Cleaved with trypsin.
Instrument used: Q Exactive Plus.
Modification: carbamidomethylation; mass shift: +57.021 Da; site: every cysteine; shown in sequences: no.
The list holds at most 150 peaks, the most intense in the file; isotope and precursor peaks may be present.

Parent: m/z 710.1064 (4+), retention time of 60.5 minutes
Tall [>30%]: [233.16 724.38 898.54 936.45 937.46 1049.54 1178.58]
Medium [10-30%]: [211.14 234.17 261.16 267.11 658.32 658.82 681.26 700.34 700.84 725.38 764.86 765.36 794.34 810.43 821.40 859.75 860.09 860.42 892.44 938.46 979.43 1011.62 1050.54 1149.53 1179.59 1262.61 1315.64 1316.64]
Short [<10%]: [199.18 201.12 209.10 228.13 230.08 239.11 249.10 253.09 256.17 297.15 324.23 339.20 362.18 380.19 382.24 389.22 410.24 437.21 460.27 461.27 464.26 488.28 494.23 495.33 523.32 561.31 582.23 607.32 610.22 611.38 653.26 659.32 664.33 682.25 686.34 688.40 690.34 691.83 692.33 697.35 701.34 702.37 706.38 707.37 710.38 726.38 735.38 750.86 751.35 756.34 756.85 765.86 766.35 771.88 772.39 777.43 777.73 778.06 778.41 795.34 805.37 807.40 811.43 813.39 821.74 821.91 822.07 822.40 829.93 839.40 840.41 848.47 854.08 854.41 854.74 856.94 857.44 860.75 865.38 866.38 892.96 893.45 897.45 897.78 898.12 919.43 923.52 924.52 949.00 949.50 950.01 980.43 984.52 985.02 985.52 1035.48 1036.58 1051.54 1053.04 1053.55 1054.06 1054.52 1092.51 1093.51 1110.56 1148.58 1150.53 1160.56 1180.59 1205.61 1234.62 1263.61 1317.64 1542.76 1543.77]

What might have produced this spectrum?
1) FINDQDHALAAVGGIHELPDYTWVR (prob. 99%)

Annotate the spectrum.
ion	m/z
y3	460.27
y4	561.31
y5	724.38
y6	839.40
y7	936.45
y8	1049.54
y9	1178.58
y10	1315.64
y10++	658.32
y13	1542.76
y13++	771.88
y15++	856.94
y17++	949.00
y18++	984.52
y19++	1053.04
y19+++	702.37
y20++	1110.56
y23+++	859.75
y24+++	897.45
b2	261.16
y6-H2O	821.40
y7-NH3	919.43
y9-H2O	1160.56
a2	233.16
int(HA)	209.10
int(LP)	211.14
int(IN)	228.13
int(ND)	230.08
int(HE-CO)	239.11
int(HE-H2O)	249.10
int(DH)	253.09
int(ALA)	256.17
int(HE)	267.11
int(IHE-H2O)	362.18
int(IHE)	380.19
int(DHAL)	437.21
a2 isotope	234.17
y10++ isotope	658.82
y10++ 2nd isotope	659.32
y5 isotope	725.38
y5 2nd isotope	726.38
y13++ isotope	772.39
y6 isotope	840.41
y15++ isotope	857.44
y23+++ isotope	860.09
y23+++ 2nd isotope	860.42
y23+++ 3rd isotope	860.75
y24+++ isotope	897.78
y24+++ 2nd isotope	898.12
y7 isotope	937.46
y7 2nd isotope	938.46
y17++ isotope	949.50
y17++ 2nd isotope	950.01
y18++ isotope	985.02
y18++ 2nd isotope	985.52
y8 isotope	1050.54
y8 2nd isotope	1051.54
y19++ isotope	1053.55
y9 isotope	1179.59
y9 2nd isotope	1180.59
y10 isotope	1316.64
y10 2nd isotope	1317.64
y13 isotope	1543.77
Another precursor seems to contribute: DLKPENLLLLSSDNDSNIK (3+), giving y4 461.27, y6 690.34, b6 697.35, y7 805.37, b7 810.43, y9 979.43, y10 1092.51